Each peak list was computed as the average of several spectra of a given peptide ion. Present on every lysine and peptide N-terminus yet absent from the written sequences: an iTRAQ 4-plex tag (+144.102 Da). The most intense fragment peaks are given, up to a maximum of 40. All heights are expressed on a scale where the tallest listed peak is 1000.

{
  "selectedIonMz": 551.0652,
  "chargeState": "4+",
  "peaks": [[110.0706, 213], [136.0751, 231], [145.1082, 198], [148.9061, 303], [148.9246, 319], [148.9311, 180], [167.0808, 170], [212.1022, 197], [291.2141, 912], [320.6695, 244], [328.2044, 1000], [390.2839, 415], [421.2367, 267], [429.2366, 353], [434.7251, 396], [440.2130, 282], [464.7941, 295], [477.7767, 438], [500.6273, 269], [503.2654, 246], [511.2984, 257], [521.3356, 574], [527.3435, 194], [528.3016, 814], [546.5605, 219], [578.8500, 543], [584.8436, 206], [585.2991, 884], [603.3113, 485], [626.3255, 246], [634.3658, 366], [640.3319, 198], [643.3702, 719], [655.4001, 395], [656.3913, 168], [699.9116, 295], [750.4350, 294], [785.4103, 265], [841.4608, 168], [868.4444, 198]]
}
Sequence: ELDTVTLEDIKEHVK
Match probability: 0.99
Formula: C89[13C]9H165N22[15N]3O31; Calculated monoisotopic mass: 2200.2316 Da; Share of listed intensity explained: 53%
Identified fragments: {"291.2141": "y1", "585.2991": "b4-H2O", "643.3702": "y8^2", "521.3356": "y6^2", "578.8500": "y7^2", "603.3113": "b4", "390.2839": "y2", "634.3658": "y8-H2O^2", "429.2366": "int. LDTV", "699.9116": "y9^2", "464.7941": "y5^2", "750.4350": "y10^2", "500.6273": "y10^3", "785.4103": "b6-H2O", "546.5605": "parent-H2O^4", "110.0706": "immonium H", "145.1082": "intact tag", "527.3435": "y3", "656.3913": "y4"}

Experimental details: Sample source (organism): Plasmodium falciparum. Fragmentation | HCD.